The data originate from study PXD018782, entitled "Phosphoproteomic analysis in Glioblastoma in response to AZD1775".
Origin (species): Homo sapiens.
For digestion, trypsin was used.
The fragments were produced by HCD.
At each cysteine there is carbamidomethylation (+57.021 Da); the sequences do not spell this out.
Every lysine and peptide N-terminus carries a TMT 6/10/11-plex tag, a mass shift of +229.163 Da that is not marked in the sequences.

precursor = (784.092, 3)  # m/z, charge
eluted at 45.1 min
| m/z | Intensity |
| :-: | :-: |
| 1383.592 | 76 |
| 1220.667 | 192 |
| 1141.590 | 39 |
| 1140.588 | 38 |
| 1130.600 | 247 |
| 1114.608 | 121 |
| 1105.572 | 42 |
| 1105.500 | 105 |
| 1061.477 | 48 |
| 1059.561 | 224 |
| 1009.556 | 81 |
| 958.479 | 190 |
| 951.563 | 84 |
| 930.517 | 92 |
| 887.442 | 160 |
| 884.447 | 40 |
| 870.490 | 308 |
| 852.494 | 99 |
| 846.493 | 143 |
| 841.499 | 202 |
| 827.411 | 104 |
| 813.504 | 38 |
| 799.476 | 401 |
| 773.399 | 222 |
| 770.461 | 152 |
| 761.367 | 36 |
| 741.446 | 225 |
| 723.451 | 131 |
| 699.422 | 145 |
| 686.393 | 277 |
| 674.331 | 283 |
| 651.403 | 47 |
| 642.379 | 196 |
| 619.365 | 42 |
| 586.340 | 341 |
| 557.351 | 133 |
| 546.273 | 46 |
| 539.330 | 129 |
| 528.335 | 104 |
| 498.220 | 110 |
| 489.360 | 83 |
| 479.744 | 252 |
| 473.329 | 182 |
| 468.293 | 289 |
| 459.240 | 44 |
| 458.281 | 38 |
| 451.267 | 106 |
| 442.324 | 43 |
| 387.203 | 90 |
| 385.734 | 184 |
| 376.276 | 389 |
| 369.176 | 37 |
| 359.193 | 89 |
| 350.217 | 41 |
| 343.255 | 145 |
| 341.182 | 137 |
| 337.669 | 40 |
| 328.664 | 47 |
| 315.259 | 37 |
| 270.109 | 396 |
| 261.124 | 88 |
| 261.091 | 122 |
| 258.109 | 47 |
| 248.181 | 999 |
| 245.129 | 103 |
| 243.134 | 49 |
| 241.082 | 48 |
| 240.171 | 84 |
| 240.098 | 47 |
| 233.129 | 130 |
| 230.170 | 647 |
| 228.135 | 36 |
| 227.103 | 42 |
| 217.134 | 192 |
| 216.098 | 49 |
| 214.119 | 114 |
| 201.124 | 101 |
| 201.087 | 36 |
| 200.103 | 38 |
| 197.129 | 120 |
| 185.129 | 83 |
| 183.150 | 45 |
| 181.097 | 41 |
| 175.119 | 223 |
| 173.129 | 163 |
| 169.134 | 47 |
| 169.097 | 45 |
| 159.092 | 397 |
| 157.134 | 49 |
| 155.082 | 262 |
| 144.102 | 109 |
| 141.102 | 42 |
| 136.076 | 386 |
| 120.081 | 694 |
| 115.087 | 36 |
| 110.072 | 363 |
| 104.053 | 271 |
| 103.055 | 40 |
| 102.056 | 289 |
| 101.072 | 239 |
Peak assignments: 230.170 cleaved tag, 799.476 b5+, 270.109 int. PGD, 468.293 y4+, 102.056 E immonium, 686.393 b4+, 104.053 M immonium, 1130.600 b8+, 1059.561 b7+, 175.119 y1+, 1220.667 y12+, 343.255 b1+, 557.351 b3+, 723.451 y7+, 539.330 y5+, 498.220 int. PGDVE, 451.267 y4-NH3+, 852.494 y8+, 930.517 b6+, 951.563 y9+, 442.324 b2+, 369.176 int. PGDV, 315.259 a1+
Proposed peptides:
#1 LVDELMEAPGDVEALAPPVR | high
Elemental formula: C101[13C]4H173N24[15N]O33S; Theoretical neutral mass: 2349.2453 Da; Explained intensity: 30%; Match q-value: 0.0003; Observed mass: 2349.254 Da; Order not fixed by the main ion series: P9-D11, A14-L15, P17-V19
Probable co-eluting peptide: VEQIAAIAQELNELDYYDSHNVNTR [z=4] - 458.281 b2+, 586.340 b3+, 699.422 b4+, 770.461 b5+, 827.411 y7+, 841.499 b6+, 1105.500 y9+, 1383.592 y11+